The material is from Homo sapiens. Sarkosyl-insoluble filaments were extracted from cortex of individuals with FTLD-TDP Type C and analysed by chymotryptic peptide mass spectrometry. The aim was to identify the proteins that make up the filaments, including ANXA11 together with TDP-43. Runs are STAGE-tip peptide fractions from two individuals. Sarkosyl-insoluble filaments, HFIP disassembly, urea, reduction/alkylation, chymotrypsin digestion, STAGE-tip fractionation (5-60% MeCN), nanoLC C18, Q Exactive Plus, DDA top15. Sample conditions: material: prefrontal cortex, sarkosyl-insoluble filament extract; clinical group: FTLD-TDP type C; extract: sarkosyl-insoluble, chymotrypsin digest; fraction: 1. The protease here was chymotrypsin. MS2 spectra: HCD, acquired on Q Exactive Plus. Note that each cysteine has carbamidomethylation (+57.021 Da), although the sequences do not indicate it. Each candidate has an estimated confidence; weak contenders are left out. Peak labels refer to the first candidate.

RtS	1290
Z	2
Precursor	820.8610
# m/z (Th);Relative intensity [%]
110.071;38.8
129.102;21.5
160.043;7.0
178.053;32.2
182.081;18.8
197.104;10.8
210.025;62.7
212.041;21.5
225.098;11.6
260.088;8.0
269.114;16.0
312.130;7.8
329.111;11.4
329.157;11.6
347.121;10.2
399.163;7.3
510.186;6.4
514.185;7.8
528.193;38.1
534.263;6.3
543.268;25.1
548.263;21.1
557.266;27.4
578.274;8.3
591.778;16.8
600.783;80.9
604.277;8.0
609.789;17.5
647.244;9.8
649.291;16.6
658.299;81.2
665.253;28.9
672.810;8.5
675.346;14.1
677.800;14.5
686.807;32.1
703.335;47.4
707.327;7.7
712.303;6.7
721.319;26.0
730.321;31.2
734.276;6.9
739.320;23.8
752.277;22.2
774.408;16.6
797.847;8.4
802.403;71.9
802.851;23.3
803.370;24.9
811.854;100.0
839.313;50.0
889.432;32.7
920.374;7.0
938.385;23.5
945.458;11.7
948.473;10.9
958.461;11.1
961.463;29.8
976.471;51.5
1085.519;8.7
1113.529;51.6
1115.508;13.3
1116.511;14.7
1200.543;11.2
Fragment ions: 182.081 y1+, 269.114 y2+, 528.193 y5+, 665.253 y6+, 752.277 y7+, 839.313 y8+, 938.385 y9+, 329.157 b3+, 604.277 b6+, 703.335 b7+, 802.403 b8+, 889.432 b9+, 976.471 b10+, 1113.529 b11+, 557.266 b11++, 1200.543 b12+, 600.783 b12++, 658.299 b13++, 686.807 b14++, 730.321 b15++, 510.186 y5-H2O+, 647.244 y6-H2O+, 734.276 y7-H2O+, 920.374 y9-H2O+, 197.104 b2-NH3+, 312.130 b3-NH3+, 399.163 b4-NH3+, 958.461 b10-H2O+, 548.263 b11-H2O++, 591.778 b12-H2O++, 649.291 b13-H2O++, 677.800 b14-H2O++, 721.319 b15-H2O++, 675.346 a7+, 774.408 a8+, 948.473 a10+, 811.854 precursor-H2O++, 225.098 int(SH), 260.088 int(SDG), 347.121 int(SDGS), 110.071 immonium H
Best candidate: GRDSSTVVSSHSDGSY
Match probability: 99%
Mods: none
Formula: C65H101N21O29
Monoisotopic mass: 1639.7074 Da
Error: +0.0 ppm
Share of listed intensity explained: 73%
Backbone bonds with an ion: 11 of 15
From protein: Lethal(2) giant larvae protein homolog 1 (LLGL1, Q15334)
Position in protein: 246-261
Organism: Homo sapiens
Residues the ladder does not order: G1-D3, S4-T6